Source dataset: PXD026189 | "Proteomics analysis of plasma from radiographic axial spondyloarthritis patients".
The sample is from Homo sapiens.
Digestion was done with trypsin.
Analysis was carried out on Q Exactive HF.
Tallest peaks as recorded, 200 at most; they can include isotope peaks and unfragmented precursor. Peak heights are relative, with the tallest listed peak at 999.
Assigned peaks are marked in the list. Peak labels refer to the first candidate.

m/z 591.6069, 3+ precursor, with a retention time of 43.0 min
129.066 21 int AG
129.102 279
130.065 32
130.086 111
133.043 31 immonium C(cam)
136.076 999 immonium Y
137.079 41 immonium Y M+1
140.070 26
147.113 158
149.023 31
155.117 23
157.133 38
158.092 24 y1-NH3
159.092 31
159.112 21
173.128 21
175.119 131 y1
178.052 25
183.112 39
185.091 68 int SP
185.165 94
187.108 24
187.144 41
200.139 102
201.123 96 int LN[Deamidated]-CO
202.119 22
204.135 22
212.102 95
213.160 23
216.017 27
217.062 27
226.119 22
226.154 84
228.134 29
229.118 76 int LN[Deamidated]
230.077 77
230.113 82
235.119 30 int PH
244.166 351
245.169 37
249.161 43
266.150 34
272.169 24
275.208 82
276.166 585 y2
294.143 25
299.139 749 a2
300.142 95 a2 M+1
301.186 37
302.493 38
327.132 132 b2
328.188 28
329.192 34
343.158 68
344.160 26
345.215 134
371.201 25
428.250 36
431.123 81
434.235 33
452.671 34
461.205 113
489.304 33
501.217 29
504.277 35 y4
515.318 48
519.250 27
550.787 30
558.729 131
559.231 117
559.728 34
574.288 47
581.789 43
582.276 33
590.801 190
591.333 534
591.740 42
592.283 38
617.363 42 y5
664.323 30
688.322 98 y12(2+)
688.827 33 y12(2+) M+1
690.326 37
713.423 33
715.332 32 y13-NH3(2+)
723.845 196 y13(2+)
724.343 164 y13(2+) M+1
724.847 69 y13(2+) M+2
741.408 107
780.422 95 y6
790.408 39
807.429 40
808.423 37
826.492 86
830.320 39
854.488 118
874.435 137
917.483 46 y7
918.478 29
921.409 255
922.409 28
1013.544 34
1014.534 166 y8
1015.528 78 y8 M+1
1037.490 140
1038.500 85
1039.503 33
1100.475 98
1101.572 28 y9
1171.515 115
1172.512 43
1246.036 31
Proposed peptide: YYAGGC[Carbamidomethyl]SPHYILN[Deamidated]TR
ID confidence: 99%
Alternative assignments: -
PTMs: carbamidomethylation on C6 and deamidation on N13; Chemical formula: C79H113N21O24S; Calculated mass: 1771.7988 Da; Explained intensity: 42%; Bonds covered: 10 of 14; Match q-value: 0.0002; Taxon: Homo sapiens; Measured neutral mass: 1771.799 Da; Residues the ladder does not order: G4-C6, L12-N13